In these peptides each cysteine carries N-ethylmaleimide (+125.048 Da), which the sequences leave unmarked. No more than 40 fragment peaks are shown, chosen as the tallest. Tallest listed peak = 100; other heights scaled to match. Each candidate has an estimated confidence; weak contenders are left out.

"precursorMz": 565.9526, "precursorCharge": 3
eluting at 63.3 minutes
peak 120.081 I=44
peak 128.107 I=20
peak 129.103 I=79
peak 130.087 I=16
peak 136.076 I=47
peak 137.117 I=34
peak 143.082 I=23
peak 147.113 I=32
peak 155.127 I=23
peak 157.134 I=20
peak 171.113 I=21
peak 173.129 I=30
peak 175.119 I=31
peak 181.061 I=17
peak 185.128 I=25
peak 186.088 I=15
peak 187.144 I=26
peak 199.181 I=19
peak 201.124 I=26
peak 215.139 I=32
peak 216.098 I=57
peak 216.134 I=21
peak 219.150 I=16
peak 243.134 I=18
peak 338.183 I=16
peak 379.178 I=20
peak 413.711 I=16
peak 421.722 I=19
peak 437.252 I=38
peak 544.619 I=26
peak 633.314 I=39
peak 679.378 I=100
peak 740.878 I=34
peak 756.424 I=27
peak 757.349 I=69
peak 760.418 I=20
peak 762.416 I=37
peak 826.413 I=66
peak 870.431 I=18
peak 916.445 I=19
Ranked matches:
1) SQSKPNDIM[Oxidation]LEVYR	very high, 99%
Mods: oxidation on M9 | Molecular formula: C72H118N20O25S | Precursor mass error: +3.7 ppm | Protein match: non-specific serine/threonine protein kinase (AMPKalpha, Q5U118) | Residues: 466-479 | Observed mass: 1694.836 Da | Residues the ladder does not order: S1-Q2, S3-K4, P5-D7, L10-E11
Peak labels:
peak 120.081 I=44 <?>
peak 128.107 I=20 <?>
peak 129.103 I=79 <?>
peak 130.087 I=16 <?>
peak 136.076 I=47 <Imm-Y>
peak 137.117 I=34 <?>
peak 143.082 I=23 <?>
peak 147.113 I=32 <?>
peak 155.127 I=23 <?>
peak 157.134 I=20 <?>
peak 171.113 I=21 <?>
peak 173.129 I=30 <?>
peak 175.119 I=31 <y1>
peak 181.061 I=17 <?>
peak 185.128 I=25 <?>
peak 186.088 I=15 <?>
peak 187.144 I=26 <?>
peak 199.181 I=19 <?>
peak 201.124 I=26 <?>
peak 215.139 I=32 <internal LE-CO>
peak 216.098 I=57 <b2>
peak 216.134 I=21 <internal SK>
peak 219.150 I=16 <?>
peak 243.134 I=18 <internal LE>
peak 338.183 I=16 <y2>
peak 379.178 I=20 <b7^2>
peak 413.711 I=16 <y6^2>
peak 421.722 I=19 <?>
peak 437.252 I=38 <y3>
peak 544.619 I=26 <precursor-CH4SO^3>
peak 633.314 I=39 <y10^2>
peak 679.378 I=100 <y5>
peak 740.878 I=34 <y12^2>
peak 756.424 I=27 <?>
peak 757.349 I=69 <b7>
peak 760.418 I=20 <?>
peak 762.416 I=37 <y6-CH4SO>
peak 826.413 I=66 <y6>
peak 870.431 I=18 <b8>
peak 916.445 I=19 <?>

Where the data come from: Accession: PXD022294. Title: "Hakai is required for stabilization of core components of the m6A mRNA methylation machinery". The specimen is from Drosophila melanogaster. The sample: strain: S2R+; material: cells; silac mix: Hakai knockdown (heavy) vs lacZ control knockdown (light), forward. Cleavage enzyme: trypsin. For these measurements the instrument was Q Exactive Plus and fragmentation was done by HCD.